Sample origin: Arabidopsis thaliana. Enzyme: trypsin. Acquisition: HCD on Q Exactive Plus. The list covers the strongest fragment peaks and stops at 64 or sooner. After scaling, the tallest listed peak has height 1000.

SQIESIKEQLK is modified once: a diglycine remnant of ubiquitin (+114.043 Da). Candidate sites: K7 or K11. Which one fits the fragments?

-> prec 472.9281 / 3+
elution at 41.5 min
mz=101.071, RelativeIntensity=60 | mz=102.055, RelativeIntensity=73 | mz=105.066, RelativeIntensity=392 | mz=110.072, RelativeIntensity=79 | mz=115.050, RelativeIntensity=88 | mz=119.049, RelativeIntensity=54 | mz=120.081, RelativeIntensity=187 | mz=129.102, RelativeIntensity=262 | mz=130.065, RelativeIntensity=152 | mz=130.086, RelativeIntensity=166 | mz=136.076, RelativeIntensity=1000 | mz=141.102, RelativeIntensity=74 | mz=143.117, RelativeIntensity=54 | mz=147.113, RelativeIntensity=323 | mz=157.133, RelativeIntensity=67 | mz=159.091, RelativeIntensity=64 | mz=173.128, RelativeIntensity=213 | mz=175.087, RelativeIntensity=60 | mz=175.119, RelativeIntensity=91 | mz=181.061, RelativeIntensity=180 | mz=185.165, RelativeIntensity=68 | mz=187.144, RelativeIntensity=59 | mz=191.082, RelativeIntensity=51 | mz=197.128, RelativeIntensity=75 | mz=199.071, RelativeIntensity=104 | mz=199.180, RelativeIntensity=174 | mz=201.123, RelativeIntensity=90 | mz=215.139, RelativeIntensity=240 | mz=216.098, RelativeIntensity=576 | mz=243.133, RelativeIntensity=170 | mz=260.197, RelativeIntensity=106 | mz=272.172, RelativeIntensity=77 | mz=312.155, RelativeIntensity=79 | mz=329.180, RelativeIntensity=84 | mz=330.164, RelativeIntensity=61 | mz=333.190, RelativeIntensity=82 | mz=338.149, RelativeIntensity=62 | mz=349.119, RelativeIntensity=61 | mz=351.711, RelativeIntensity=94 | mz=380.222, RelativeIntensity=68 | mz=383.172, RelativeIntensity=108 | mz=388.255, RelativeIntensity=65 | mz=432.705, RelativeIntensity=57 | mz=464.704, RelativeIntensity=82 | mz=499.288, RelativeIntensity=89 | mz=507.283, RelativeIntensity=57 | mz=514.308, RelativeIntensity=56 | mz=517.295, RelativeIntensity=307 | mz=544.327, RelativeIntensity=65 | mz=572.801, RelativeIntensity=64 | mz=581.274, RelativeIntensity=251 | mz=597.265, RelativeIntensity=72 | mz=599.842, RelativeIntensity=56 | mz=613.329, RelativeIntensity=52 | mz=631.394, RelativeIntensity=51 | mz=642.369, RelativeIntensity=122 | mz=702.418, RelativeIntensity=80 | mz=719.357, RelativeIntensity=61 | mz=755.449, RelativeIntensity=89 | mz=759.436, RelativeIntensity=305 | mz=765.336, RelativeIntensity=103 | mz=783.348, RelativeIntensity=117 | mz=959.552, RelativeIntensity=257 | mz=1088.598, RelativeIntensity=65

K7 bears the modification, and the peptide is SQIESIK[GG]EQLK. The ion evidence from y1+ at 147.113, y2+ at 260.197 and y4+ at 517.295 matches a modified K7 and not a modification on K11.

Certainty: almost certain, 99%
Matched peaks: {"101.071": "Q immonium", "102.055": "E immonium", "129.102": "y1-H2O+", "130.086": "y1-NH3+", "147.113": "y1+", "199.071": "b2-NH3+", "216.098": "b2+", "260.197": "y2+", "312.155": "b3-NH3+", "329.180": "b3+", "330.164": "internal IES", "380.222": "y5++", "388.255": "y3+", "499.288": "y4-H2O+", "517.295": "y4+", "613.329": "internal IK[GG]EQ", "759.436": "y5+", "959.552": "y7+", "1088.598": "y8+"}